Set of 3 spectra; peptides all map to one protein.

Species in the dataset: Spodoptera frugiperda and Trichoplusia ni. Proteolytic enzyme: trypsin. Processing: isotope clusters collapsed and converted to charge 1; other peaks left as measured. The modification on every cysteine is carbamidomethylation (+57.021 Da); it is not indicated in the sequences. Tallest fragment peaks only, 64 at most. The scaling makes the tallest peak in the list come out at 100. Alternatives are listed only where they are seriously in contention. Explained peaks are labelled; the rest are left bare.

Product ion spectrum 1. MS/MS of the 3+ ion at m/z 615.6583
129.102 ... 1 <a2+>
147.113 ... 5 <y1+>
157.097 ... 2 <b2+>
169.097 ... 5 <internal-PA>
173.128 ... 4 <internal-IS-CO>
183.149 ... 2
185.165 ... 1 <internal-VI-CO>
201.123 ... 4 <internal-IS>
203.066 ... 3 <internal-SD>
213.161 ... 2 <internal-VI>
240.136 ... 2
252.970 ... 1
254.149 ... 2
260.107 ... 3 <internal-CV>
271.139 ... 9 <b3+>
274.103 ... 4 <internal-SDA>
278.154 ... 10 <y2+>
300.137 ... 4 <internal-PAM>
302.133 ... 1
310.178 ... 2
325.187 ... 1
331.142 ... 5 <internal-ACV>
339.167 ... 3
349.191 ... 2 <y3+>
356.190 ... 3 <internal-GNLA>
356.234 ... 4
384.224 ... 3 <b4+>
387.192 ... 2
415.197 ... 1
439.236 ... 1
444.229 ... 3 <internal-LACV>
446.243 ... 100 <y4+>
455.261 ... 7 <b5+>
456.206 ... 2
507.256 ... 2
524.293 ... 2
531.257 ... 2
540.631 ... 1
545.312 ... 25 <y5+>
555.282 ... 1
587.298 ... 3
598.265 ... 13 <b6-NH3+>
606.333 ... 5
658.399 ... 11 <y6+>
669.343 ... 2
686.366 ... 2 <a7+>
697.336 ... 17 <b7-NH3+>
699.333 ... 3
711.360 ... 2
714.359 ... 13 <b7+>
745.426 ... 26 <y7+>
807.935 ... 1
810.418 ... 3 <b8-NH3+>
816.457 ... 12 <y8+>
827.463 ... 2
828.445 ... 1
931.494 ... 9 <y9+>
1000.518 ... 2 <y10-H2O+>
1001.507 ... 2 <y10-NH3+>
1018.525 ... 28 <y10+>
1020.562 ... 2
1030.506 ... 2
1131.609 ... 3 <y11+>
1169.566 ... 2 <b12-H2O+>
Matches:
1. VGNLACVISDASLVPAMK (confidence 99%)

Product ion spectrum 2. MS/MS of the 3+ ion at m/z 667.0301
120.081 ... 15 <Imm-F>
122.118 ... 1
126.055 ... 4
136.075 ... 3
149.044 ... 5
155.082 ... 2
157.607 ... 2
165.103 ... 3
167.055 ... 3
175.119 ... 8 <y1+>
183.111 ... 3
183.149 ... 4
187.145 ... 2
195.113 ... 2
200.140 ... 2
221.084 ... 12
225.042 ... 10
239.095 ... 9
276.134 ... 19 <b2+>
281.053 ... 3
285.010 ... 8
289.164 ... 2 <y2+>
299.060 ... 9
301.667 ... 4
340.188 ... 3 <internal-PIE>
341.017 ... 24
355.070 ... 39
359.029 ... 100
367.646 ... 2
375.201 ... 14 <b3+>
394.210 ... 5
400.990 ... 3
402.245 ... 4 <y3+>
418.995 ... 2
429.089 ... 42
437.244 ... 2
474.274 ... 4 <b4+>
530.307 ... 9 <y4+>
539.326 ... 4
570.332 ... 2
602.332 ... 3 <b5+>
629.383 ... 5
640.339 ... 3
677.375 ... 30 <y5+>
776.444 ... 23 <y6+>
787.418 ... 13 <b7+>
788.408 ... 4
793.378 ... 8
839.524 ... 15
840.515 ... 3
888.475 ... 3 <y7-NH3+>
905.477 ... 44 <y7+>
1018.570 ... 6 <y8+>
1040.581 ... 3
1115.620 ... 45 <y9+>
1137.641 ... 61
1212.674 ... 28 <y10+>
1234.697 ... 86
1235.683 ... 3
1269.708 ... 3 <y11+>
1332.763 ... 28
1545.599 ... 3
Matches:
1. FQVVQQGPPIEVFQLNR (confidence 99%)

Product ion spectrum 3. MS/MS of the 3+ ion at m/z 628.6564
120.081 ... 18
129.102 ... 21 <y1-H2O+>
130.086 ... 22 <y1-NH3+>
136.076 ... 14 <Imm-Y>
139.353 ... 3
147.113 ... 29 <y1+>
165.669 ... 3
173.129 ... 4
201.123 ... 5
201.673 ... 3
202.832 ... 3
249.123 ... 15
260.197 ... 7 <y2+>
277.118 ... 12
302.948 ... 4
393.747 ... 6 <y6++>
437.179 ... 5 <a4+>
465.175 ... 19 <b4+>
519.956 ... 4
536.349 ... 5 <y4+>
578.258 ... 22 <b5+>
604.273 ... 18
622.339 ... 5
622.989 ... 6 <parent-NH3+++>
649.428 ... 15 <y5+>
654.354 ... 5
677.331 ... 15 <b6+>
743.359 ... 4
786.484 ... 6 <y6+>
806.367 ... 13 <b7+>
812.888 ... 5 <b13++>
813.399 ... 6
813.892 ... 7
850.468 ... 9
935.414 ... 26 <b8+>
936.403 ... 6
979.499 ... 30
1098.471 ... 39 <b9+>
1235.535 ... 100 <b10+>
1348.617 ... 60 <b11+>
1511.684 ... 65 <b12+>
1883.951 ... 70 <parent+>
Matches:
1. [Gln->pyro-Glu]-QSEHLVEEYHIYLLK (confidence 99%)

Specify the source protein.
Aspartate aminotransferase (LOC113492937, A0A7E5VE02, Trichoplusia ni).

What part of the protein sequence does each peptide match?
FQVVQQGPPIEVFQLNR (5-21), VGNLACVISDASLVPAMK (261-278), QSEHLVEEYHIYLLK (363-377).

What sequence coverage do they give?
Residues covered: 50; residues in the protein: 415; coverage: 12%.